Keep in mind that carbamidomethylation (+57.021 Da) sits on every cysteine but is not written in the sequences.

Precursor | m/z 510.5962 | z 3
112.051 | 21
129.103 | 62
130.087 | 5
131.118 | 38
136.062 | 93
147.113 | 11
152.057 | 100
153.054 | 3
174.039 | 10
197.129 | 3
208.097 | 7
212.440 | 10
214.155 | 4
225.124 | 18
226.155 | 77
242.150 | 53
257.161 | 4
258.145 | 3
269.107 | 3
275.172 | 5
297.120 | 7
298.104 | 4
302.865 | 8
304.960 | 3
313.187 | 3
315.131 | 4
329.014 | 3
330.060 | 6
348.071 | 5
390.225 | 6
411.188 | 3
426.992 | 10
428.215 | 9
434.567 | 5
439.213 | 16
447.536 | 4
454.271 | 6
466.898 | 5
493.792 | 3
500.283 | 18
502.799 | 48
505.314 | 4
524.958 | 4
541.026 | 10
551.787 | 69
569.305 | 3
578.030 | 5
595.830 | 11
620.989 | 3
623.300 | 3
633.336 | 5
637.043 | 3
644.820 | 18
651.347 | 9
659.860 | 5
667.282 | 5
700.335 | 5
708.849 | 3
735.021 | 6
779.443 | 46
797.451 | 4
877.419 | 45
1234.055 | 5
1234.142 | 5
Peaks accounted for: y1-H2O+ = 129.103, y1-NH3+ = 130.087, y1+ = 147.113, a2+ = 214.155, b2-NH3+ = 225.124, internal-PK = 226.155, b2+ = 242.150, y2-H2O+ = 257.161, y2-NH3+ = 258.145, y2+ = 275.172, b3+ = 313.187, internal-QAD = 315.131, y7-H3PO4++ = 390.225, b4-NH3+ = 411.188, b4+ = 428.215, y7++ = 439.213, y8-H3PO4++ = 454.271, y4+ = 500.283, y9-H3PO4++ = 502.799, y9++ = 551.787, y5-H3PO4+ = 569.305, y11-H3PO4++ = 595.830, y11++ = 644.820, y12-H3PO4++ = 659.860, y5+ = 667.282, y12-NH3++ = 700.335, y12++ = 708.849, y7-H3PO4+ = 779.443, y7+ = 877.419
Assignment: LQADPKPIS[Phospho]PQQK
Estimated probability: 99%
PTMs: phosphorylation on S9
Chemical formula: C64H109N18O23P
Calculated mass: 1528.7651 Da
Precursor error: +1.1 ppm
Intensity explained: 58%
Backbone bonds with an ion: 9 of 12
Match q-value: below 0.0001
Precursor neutral mass: 1528.767 Da

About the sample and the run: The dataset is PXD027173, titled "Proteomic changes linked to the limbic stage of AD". The sample was sourced from Homo sapiens. Enzymatic digestion was performed using trypsin. Acquired on Q Exactive HF with HCD.